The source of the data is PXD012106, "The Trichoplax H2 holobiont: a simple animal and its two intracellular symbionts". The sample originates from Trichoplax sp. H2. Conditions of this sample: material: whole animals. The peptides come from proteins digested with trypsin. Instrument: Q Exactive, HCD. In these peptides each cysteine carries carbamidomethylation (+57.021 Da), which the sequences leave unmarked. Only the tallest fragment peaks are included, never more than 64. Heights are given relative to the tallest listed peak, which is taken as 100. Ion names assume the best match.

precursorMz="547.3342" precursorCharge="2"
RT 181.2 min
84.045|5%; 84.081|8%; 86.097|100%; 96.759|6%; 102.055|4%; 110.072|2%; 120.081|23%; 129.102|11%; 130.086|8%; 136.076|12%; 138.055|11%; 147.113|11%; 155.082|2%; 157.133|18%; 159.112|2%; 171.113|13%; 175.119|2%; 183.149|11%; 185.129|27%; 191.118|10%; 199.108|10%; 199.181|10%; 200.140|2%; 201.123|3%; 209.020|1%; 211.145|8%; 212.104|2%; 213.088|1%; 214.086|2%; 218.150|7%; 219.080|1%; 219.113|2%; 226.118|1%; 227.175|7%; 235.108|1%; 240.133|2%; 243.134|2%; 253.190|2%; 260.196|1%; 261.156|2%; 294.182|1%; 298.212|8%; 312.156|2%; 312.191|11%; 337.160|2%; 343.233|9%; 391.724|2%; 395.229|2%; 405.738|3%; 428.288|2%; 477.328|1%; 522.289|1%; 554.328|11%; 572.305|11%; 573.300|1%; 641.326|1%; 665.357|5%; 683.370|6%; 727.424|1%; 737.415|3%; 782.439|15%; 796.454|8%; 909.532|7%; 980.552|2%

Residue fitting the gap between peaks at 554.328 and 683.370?
Between the peaks lies a gap of 129.042, matching glutamate (E), for which the residue mass is 129.043.

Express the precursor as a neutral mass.
It is 1092.654 Da, since (m/z − 1.00728) × 2 gives that value.

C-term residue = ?
Lysine, K.

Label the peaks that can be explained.
  147.11 y_1 +K
  343.23 y_3 +PV
  554.33 y_5 +PN
  683.37 y_6 +E
  796.45 y_7 +L
  909.53 y_8 +L
  185.13 b_2 +IA
  298.21 b_3 +L
  129.10 y_1-H2O
  130.09 y_1-NH3
  665.36 y_6-H2O
  157.13 a_2
  199.18 internal LL-CO
  212.10 internal PN
  227.18 internal LL
  243.13 internal LE
  84.05 Imm-E-H2O
  84.08 Imm-K-NH3
  86.10 Imm-L/I
  102.06 Imm-E

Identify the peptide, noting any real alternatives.
IALLEPNPVK, 99%

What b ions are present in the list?
b2 and b3.